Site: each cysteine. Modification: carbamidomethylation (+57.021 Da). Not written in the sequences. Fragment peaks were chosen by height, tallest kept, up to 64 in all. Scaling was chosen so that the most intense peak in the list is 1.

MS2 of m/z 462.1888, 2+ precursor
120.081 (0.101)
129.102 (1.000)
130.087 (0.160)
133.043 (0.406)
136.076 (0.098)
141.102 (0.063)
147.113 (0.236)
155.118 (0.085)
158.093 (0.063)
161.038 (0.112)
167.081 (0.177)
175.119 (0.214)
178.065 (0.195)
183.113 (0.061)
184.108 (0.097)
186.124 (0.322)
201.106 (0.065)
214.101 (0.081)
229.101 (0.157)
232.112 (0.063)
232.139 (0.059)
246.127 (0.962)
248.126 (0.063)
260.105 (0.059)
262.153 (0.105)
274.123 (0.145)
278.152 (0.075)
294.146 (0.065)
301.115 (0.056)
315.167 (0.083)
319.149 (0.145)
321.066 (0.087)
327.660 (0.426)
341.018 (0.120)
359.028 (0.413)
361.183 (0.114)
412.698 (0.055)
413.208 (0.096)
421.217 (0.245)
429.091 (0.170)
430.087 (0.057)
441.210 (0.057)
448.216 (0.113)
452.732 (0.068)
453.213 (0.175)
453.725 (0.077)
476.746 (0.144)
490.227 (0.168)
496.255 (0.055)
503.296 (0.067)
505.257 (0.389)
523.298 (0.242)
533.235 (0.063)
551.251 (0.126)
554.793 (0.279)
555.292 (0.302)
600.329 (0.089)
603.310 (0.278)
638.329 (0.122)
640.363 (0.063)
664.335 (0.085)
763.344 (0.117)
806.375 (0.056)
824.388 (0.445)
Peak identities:
133.043 a1
158.093 y1-NH3
175.119 y1
321.066 b2
361.183 y3
490.227 y4
603.310 y5
763.344 y6
Putative IDs:
1. CCLEGER [high, 90%]
Molecular formula: C34H58N12O14S2 | Theoretical neutral mass: 922.3637 Da | Matched intensity: 13% | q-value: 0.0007 | Organism: Dicentrarchus labrax | Residues whose order the peaks leave open: G5-E6

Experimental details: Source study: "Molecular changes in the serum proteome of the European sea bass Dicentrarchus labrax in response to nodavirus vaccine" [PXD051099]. Species: Dicentrarchus labrax. Digested with trypsin. Instrument | Orbitrap Exploris 480.